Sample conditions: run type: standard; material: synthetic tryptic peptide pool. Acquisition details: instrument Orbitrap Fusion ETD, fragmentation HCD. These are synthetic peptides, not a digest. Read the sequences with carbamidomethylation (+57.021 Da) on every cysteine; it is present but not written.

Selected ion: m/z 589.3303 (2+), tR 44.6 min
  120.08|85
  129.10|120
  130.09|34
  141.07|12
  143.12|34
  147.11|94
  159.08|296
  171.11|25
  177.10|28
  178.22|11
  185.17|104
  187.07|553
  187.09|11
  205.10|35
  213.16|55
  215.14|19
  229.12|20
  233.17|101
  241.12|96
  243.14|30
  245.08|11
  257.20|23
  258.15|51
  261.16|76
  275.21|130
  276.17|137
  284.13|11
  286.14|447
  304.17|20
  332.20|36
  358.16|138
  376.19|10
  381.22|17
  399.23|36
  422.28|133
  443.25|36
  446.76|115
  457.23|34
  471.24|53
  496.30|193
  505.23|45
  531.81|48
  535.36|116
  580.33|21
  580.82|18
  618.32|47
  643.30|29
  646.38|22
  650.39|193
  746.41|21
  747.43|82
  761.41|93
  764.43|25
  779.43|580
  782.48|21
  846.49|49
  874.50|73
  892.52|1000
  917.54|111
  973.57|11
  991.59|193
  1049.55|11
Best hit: DAVLEDIFKK
Probability correct: 99%
Modifications: none
Theoretical neutral mass: 1176.6390 Da
Bonds covered: 9 of 9
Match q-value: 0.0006
Precursor neutral mass: 1176.646 Da
Cleavage: one end was not made by the enzyme
Order taken from the database: none
Peak identities:
y1+: 147.11
y2+: 275.21
y3+: 422.28
y4+: 535.36
y5+: 650.39
y6+: 779.43
y7+: 892.52
y7++: 446.76
y8+: 991.59
y8++: 496.30
y9++: 531.81
b2+: 187.07
b3+: 286.14
b4+: 399.23
b6+: 643.30
y1-H2O+: 129.10
y1-NH3+: 130.09
y2-H2O+: 257.20
y8-H2O+: 973.57
b4-H2O+: 381.22
a2+: 159.08
a3+: 258.15
prec-H2O++: 580.33
prec-NH3++: 580.82
internal AV-CO: 143.12
internal AV: 171.11
internal VL-CO: 185.17
internal VL: 213.16
internal LE-CO: 215.14
internal DI: 229.12
internal IF-CO: 233.17
internal LE: 243.14
internal ED: 245.08
internal IF: 261.16
internal FK: 276.17
internal LED: 358.16
internal DIF: 376.19
internal VLED: 457.23
internal LEDI: 471.24
internal EDIF: 505.23
immonium F: 120.08